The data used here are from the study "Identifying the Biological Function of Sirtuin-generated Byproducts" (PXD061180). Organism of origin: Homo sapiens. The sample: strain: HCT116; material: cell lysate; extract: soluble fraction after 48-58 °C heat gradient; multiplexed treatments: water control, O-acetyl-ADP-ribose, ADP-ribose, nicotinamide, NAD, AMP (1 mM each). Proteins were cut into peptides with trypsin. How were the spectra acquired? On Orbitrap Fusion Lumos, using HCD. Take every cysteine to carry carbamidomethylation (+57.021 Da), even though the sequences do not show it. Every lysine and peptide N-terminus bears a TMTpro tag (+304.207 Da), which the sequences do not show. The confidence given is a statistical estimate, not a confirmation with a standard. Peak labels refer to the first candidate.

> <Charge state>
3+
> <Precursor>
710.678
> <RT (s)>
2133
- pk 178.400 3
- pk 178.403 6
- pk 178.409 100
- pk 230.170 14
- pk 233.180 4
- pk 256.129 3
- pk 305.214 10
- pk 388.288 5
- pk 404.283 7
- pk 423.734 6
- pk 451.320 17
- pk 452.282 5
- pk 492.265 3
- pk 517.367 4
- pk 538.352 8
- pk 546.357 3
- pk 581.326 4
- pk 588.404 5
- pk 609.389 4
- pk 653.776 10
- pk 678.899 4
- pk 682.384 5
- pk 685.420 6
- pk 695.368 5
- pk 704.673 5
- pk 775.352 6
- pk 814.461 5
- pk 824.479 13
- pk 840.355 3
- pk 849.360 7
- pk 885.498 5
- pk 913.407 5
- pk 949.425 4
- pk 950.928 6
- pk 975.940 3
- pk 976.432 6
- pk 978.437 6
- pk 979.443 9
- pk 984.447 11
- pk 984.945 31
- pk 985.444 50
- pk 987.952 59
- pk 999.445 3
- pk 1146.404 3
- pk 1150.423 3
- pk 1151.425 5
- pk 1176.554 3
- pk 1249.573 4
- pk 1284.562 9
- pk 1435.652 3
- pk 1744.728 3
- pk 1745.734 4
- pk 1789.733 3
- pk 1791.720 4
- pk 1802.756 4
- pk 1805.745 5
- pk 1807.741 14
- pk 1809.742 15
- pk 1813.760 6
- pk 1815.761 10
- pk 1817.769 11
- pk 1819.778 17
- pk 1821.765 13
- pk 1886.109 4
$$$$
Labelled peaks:
- 451.320: y(1) +K
- 609.389: y(3) +GT
- 824.479: y(6) +GGT
- 1249.573: y(10)
- 1435.652: y(11) +W
- 775.352: y(12)++ +N
- 452.282: b(1) +F
- 581.326: b(2) +E
- 695.368: b(3) +N
- 704.673: precursor-H2O+++
- 305.214: tag ion
Matches: {"FENWGACDGGTGTK plus a sodium ion in place of a proton (+21.982 Da), site not determined": 0.40, "another sequence or form": 0.60}
Neutral mass: 2129.012 Da